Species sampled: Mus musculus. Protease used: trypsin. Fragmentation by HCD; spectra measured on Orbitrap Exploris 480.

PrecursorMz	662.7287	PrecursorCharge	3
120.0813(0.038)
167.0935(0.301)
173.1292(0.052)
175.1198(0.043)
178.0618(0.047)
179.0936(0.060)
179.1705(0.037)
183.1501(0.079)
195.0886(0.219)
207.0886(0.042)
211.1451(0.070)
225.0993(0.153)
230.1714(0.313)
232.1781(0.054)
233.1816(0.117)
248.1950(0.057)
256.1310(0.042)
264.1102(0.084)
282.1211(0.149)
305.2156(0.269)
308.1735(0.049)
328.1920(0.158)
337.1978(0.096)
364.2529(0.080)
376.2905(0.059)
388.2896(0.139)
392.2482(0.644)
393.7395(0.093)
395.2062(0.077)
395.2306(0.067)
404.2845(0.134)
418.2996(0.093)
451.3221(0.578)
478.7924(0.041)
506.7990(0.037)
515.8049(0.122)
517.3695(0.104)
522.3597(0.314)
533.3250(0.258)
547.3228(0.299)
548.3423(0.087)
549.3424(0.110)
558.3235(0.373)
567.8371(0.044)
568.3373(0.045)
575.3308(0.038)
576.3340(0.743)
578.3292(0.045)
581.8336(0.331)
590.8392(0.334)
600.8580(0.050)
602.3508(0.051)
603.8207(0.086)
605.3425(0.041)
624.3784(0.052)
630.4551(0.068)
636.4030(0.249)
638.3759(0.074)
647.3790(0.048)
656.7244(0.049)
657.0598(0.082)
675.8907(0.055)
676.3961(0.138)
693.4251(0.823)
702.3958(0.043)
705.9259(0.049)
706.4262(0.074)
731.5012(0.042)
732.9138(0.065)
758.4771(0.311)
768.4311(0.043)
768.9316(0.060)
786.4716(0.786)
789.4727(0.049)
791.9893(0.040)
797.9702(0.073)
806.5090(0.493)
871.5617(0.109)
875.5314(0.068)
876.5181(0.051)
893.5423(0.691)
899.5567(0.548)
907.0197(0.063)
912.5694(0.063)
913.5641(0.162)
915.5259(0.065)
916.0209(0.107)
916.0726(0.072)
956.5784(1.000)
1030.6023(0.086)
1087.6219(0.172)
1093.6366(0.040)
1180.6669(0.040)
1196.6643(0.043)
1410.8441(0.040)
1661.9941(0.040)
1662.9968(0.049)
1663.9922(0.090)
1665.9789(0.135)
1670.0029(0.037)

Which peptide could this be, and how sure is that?
1) [+304.2071]-SPSPLLGHSLGNAK[+304.2071], probability 0.99

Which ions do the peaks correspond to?
- 451.3221: y1
- 522.3597: y2
- 636.4030: y3
- 693.4251: y4
- 806.5090: y5
- 893.5423: y6
- 1030.6023: y7
- 515.8049: y7²⁺
- 1087.6219: y8
- 600.8580: y9²⁺
- 1410.8441: y11
- 705.9259: y11²⁺
- 797.9702: y13²⁺
- 392.2482: b1
- 576.3340: b3
- 786.4716: b5
- 899.5567: b6
- 956.5784: b7
- 1093.6366: b8
- 547.3228: b8²⁺
- 1180.6669: b9
- 590.8392: b9²⁺
- 647.3790: b10²⁺
- 675.8907: b11²⁺
- 732.9138: b12²⁺
- 768.4311: b13²⁺
- 676.3961: y4-NH3
- 875.5314: y6-H2O
- 876.5181: y6-NH3
- 506.7990: y7-H2O²⁺
- 558.3235: b3-H2O
- 581.8336: b9-H2O²⁺
- 638.3759: b10-H2O²⁺
- 364.2529: a1
- 548.3423: a3
- 758.4771: a5
- 871.5617: a6
- 656.7244: prec-H2O³⁺
- 657.0598: prec-NH3³⁺
- 167.0935: int(GH-CO)
- 183.1501: int(PL-CO)
- 195.0886: int(GH)
- 207.0886: int(HS-H2O)
- 211.1451: int(PL)
- 225.0993: int(HS)
- 264.1102: int(GHS-H2O)
- 282.1211: int(GHS)
- 308.1735: int(LGH)
- 395.2062: int(LGHS)
- 395.2306: int(PSPL)
- 605.3425: int(PLLGHS)
- 305.2156: intact tag
- 706.4262: y11²⁺ iso1
- 768.9316: b13²⁺ iso1

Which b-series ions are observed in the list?
b1, b3, b5, b6, b7, b8, b9, b10, b11, b12 and b13.

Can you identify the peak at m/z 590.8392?
m/z 590.8392 is due to b9²⁺, that is, the first 9 residues (SPSPLLGHS), charge 2+.

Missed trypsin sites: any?
No, none.